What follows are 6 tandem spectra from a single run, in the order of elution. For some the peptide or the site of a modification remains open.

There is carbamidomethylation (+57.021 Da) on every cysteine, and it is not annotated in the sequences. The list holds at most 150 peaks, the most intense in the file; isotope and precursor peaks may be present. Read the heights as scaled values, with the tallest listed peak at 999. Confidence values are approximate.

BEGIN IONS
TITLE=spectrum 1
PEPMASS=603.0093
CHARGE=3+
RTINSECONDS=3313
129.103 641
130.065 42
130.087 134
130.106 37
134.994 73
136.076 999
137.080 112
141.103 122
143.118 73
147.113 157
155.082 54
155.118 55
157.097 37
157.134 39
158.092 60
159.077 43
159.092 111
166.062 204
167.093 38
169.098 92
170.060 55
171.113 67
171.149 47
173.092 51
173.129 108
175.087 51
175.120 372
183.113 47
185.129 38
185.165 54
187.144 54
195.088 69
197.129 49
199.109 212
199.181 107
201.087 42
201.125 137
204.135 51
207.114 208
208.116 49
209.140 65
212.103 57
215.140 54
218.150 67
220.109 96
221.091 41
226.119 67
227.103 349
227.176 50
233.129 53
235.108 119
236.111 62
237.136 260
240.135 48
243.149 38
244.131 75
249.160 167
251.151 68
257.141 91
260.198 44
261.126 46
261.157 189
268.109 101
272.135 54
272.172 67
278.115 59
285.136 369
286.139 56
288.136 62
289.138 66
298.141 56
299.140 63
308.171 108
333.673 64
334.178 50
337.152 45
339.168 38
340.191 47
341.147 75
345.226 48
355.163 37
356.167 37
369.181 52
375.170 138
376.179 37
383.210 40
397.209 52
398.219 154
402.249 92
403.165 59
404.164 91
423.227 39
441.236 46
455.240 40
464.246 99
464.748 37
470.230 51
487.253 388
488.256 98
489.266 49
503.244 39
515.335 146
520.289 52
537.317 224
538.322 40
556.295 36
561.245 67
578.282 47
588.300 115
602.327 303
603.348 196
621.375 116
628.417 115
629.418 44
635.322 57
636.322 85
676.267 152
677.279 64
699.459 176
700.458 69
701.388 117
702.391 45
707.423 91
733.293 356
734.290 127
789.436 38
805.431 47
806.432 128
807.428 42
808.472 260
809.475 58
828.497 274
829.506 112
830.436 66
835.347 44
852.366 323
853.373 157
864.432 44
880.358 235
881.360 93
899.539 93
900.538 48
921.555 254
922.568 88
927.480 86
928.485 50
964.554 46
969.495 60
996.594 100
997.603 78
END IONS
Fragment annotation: y1 175.12, y3 402.25, y4 515.34, y5 628.42, y6 699.46, y7 828.50, y8 899.54, y9 996.59, b2 237.14, b3 308.17, y1-NH3 158.09, y2-NH3 272.14, b7-NH3 2+ 397.21, a2 209.14, internal PAE 298.14, internal PAEA 369.18, internal PYN 375.17, imm(Y) 136.08, imm(Y) M+1 137.08, y5 M+1 629.42, y6 M+1 700.46, y7 M+1 829.51, y8 M+1 900.54, y9 M+1 997.60
Peptide: VHAKPYNPAEALLLNR at M+1
Confidence in the match: confident
Next best: n/a

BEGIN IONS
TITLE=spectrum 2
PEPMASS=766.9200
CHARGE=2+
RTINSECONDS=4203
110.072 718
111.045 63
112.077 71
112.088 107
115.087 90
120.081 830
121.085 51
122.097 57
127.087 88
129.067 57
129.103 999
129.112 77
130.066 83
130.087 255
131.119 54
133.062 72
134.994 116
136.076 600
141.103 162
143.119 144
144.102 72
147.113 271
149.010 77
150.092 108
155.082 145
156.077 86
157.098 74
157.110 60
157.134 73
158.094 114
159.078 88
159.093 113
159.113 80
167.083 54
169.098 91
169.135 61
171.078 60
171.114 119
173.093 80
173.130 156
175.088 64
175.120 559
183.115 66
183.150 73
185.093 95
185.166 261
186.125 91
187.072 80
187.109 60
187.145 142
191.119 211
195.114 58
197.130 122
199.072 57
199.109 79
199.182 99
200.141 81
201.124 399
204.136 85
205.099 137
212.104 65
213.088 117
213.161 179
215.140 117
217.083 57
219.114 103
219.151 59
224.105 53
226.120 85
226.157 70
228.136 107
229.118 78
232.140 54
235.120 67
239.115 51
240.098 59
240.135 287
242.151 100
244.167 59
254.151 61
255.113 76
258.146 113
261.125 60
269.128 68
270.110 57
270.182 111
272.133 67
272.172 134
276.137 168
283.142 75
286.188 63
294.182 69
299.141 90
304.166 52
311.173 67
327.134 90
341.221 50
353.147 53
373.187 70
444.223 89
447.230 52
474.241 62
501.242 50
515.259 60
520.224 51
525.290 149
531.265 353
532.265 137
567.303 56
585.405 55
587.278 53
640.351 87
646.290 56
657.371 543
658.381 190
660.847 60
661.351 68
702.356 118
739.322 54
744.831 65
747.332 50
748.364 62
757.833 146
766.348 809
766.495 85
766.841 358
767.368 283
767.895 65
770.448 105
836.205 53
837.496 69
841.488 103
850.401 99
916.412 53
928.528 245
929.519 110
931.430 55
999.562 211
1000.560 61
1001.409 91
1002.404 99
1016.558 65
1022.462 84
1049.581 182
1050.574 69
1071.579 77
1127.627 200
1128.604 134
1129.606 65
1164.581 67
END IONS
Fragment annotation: y1 175.12, y2 232.14, y4 447.23, y6 657.37, y7 770.45, y8 841.49, y9 928.53, y10 999.56, y12 1127.63, b2 159.08, b3 258.15, y1-H2O 157.11, y1-NH3 158.09, y6-NH3 640.35, b3-H2O 240.14, b5-H2O 444.22, b6-H2O 515.26, internal FGA 276.14, internal VFG 304.17, imm(R-NH3) 112.09, imm(F) 120.08, imm(F) M+1 121.09, y6 M+1 658.38, y10 M+1 1000.56
Peptide: ASVFGAASAIPISQGR at M+1
Confidence in the match: confident
Next best: n/a

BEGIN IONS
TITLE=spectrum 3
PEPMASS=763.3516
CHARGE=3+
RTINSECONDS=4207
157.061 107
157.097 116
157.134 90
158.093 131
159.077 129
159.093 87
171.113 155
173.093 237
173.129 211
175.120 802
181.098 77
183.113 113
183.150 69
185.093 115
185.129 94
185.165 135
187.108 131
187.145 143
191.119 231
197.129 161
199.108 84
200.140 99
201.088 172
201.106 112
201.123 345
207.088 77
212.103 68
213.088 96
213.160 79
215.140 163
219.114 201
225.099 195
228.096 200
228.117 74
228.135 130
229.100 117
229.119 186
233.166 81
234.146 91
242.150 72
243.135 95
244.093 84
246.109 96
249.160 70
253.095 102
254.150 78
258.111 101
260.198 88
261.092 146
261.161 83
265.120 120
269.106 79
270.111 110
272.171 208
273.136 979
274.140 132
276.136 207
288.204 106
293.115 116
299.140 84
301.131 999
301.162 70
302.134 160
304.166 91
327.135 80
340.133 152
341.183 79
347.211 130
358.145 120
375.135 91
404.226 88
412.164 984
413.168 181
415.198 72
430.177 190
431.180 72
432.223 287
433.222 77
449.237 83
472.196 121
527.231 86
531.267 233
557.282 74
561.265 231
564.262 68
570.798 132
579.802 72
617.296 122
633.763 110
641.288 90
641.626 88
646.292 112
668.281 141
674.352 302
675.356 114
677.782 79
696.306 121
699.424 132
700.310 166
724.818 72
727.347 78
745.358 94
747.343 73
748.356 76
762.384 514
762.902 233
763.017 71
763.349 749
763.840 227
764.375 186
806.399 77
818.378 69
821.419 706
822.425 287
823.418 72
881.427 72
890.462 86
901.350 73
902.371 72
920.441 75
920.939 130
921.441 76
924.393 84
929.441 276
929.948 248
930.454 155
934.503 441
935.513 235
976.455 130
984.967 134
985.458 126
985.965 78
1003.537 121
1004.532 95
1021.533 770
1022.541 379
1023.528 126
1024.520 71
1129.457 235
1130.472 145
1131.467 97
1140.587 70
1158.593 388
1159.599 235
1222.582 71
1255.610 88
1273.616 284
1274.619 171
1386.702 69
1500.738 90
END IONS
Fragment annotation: y1 175.12, y2 304.17, y3 432.22, y4 561.27, y5 674.35, y6 821.42, y7 934.50, y8 1021.53, y9 1158.59, y9 2+ 579.80, y10 1273.62, y11 1386.70, y12 1500.74, y15 2+ 929.44, b2 301.13, b3 430.18, b4 527.23, b7 901.35, b9 1129.46, b10 2+ 633.76, y1-NH3 158.09, y3-NH3 415.20, y8-H2O 1003.54, y9-H2O 1140.59, y9-H2O 2+ 570.80, y10-H2O 1255.61, y13-H2O 2+ 806.40, y15-H2O 2+ 920.44, y15-NH3 2+ 920.94, y16-H2O 2+ 984.97, b3-H2O 412.16, b11-H2O 2+ 668.28, b12-H2O 2+ 724.82, a2 273.14, internal SI-CO 173.13, internal SI-H2O 183.11, internal NL-CO 200.14, internal PM-CO 201.11, internal SI 201.12, internal HS-H2O 207.09, internal IE-CO 215.14, internal HS 225.10, internal NL 228.14, internal PM 229.10, internal LD 229.12, internal IF-CO 233.17, internal IE 243.14, internal EN 244.09, internal DH 253.10, internal EQ 258.11, internal ME 261.09, internal IF 261.16, internal YE-CO 265.12, internal YE 293.12, internal EPM-H2O 340.13, internal EPM 358.15, internal MEN 375.14, a2 M+1 274.14, b2 M+1 302.13, b3-H2O M+1 413.17, b3 M+1 431.18, y5 M+1 675.36, y6 M+1 822.43, y15-NH3 2+ M+1 921.44, y15 2+ M+1 929.95, y15 2+ M+2 930.45, y7 M+1 935.51, y8 M+1 1022.54, y9 M+1 1159.60, y10 M+1 1274.62
Peptide: HYEPMENLDHSIFIEQER at M+1
Confidence in the match: probable
Next best: n/a

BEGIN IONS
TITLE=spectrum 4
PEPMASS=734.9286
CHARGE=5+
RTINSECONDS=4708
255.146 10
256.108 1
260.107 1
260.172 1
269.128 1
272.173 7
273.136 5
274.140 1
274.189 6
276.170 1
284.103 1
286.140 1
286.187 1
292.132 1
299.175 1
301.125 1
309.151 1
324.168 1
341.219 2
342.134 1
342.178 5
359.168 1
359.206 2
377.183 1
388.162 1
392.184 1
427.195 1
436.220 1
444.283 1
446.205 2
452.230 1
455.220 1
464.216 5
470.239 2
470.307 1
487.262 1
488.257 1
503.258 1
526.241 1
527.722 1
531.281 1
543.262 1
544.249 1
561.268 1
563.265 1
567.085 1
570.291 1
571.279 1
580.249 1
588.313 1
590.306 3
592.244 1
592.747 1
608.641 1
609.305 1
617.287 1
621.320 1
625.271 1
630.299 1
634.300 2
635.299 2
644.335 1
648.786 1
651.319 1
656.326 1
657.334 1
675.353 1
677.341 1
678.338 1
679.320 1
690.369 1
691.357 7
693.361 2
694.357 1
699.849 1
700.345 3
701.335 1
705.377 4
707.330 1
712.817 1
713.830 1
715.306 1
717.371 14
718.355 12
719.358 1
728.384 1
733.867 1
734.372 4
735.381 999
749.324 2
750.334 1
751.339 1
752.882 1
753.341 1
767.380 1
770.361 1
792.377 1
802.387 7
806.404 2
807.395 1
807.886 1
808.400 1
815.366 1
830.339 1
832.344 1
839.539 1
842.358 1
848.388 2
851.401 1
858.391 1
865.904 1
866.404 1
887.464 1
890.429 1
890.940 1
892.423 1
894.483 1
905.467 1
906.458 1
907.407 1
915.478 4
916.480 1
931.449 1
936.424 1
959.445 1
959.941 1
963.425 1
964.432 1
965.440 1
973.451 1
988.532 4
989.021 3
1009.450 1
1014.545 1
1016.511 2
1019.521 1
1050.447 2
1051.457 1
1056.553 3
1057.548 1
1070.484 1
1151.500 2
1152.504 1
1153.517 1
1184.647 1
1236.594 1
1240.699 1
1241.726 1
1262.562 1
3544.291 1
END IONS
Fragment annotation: y2 274.19, y4 503.26, y5 634.30, y6 749.32, y7 848.39, y8 963.43, y9 1050.45, y10 1151.50, y17 2+ 959.45, b2 301.13, b3 388.16, b2-NH3 284.10, a2 273.14, a2 M+1 274.14, y5 M+1 635.30, y6 M+1 750.33, y6 M+2 751.34, y17 2+ M+1 959.94, y8 M+1 964.43, y8 M+2 965.44, y9 M+1 1051.46, y10 M+1 1152.50, y10 M+2 1153.52
Peptide: NWSNYTWHGDQAPGHPFSHGLQTSDVDMNDVR at M+2
Confidence in the match: possible
Next best: NWSN(deam)YTWHGDQAPGHPFSHGLQTSDVDMNDVR at M+1 (unlikely); NWSNYTWHGDQ(deam)APGHPFSHGLQTSDVDMNDVR at M+1 (unlikely)
Either deamidation, or the instrument picked a heavier isotope.

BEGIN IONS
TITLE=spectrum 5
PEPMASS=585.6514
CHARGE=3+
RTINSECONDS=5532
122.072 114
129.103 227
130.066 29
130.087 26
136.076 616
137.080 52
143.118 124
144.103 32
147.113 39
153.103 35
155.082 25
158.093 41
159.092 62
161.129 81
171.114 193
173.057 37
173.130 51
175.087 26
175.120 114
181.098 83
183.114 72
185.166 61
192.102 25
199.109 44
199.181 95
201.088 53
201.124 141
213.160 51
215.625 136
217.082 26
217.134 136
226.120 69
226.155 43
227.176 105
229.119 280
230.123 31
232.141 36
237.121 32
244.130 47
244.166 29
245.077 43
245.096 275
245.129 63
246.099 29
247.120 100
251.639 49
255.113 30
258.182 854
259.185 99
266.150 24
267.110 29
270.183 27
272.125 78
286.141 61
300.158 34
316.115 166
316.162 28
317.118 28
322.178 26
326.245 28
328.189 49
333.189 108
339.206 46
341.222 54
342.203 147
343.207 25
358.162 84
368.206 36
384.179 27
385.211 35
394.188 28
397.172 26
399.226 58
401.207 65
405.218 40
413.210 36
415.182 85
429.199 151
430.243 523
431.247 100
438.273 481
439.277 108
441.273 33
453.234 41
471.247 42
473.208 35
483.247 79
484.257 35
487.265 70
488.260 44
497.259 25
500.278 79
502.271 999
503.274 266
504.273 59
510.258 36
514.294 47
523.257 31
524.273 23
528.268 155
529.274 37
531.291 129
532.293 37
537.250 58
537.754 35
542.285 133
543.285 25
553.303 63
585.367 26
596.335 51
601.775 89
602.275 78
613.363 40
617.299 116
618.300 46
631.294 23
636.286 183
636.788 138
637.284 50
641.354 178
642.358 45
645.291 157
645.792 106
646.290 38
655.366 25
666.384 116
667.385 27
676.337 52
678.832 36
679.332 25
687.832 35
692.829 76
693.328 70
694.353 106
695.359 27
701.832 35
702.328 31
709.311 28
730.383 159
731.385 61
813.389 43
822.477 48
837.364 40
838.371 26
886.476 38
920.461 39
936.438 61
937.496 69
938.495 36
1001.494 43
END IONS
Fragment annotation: nothing assigned
Peptide: none found

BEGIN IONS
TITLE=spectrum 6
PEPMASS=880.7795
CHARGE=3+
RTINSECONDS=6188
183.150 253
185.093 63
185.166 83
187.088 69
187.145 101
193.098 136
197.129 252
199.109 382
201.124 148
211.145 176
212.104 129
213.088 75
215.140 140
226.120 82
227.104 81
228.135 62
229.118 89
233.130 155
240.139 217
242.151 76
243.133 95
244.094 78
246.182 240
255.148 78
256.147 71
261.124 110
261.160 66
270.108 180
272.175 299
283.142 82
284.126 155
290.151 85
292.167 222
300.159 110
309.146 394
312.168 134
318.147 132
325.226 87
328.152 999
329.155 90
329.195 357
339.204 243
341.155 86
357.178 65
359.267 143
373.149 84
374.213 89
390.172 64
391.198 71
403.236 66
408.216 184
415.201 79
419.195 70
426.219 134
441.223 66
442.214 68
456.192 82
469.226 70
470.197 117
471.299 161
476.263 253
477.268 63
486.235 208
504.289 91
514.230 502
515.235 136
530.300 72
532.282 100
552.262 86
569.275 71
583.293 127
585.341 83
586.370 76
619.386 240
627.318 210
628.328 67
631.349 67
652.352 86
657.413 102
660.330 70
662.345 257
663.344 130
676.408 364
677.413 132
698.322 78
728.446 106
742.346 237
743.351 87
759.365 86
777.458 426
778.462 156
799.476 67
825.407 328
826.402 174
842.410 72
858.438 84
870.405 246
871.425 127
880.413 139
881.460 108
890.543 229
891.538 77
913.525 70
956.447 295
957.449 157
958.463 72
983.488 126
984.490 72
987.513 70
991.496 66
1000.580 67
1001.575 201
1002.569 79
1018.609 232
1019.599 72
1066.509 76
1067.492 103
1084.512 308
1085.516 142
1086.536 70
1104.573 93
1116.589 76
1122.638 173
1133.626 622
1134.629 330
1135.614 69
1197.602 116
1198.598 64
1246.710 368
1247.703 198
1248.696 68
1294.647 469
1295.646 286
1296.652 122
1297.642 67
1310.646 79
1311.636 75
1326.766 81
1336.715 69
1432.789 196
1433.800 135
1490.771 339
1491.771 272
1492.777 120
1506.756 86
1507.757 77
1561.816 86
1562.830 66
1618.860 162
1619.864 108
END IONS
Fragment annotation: y3 329.20, y4 476.26, y5 662.35, y6 825.41, y7 956.45, y8 1084.51, y9 1197.60, y10 1294.65, y12 1490.77, y13 1618.86, b4 283.14, b5 469.23, y3-NH3 312.17, y8-NH3 1067.49, b6-CH4SO 552.26, b9-CH4SO 957.45, b15-CH4SO 1619.86, a4 255.15, y4 M+1 477.27, y5 M+1 663.34, y8 M+1 1085.52, y9 M+1 1198.60, y10 M+1 1295.65, y10 M+2 1296.65, y12 M+1 1491.77, y12 M+2 1492.78
Peptide: GAGPWM(ox)ELYKPVPLQMYWFPGR at M+1
Confidence in the match: probable
Next best: GAGPW(ox)MELYKPVPLQMYWFPGR at M+1 (unlikely)
The fragments leave the site open.

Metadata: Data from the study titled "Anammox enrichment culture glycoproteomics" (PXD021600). Species listed for the study: Candidatus Kuenenia stuttgartensis and Candidatus Brocadia sapporoensis. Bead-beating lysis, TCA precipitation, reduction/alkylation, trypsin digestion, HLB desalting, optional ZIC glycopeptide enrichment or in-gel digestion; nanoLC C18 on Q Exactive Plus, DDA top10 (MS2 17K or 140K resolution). Recorded for this sample: material: enrichment culture biomass. The digesting enzyme was trypsin. Which fragmentation method? HCD.